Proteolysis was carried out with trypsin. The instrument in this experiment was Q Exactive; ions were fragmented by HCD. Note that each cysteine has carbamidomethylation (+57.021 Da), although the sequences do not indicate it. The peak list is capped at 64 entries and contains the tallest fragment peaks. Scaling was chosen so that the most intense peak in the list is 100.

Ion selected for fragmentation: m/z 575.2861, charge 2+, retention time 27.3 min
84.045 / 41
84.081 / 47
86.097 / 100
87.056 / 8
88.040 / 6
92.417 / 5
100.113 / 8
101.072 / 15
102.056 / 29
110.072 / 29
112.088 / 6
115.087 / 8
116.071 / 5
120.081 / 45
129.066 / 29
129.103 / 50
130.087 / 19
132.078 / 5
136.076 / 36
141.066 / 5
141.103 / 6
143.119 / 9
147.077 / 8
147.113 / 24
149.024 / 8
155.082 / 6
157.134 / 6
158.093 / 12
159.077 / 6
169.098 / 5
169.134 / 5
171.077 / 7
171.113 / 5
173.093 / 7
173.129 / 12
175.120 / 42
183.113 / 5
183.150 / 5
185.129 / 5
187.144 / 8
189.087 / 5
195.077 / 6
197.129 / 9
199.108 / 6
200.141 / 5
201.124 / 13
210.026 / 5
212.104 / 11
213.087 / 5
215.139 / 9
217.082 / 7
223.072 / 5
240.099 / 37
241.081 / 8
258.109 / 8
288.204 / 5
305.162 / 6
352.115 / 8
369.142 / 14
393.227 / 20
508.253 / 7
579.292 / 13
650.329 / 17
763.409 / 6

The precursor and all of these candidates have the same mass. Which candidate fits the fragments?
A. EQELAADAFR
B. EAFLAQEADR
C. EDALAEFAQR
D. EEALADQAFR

Answer: A (EQELAADAFR).

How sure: 99%
Ion assignments: 84.045 [Imm-E-H2O] | 86.097 [Imm-L/I] | 88.040 [Imm-D] | 101.072 [Imm-Q] | 102.056 [a1] | 112.088 [Imm-R-NH3] | 120.081 [Imm-F] | 158.093 [y1-NH3] | 175.120 [y1] | 240.099 [b2-H2O] | 241.081 [b2-NH3] | 258.109 [b2] | 305.162 [y2-NH3] | 369.142 [b3-H2O] | 393.227 [y3] | 508.253 [y4] | 579.292 [y5] | 650.329 [y6] | 763.409 [y7]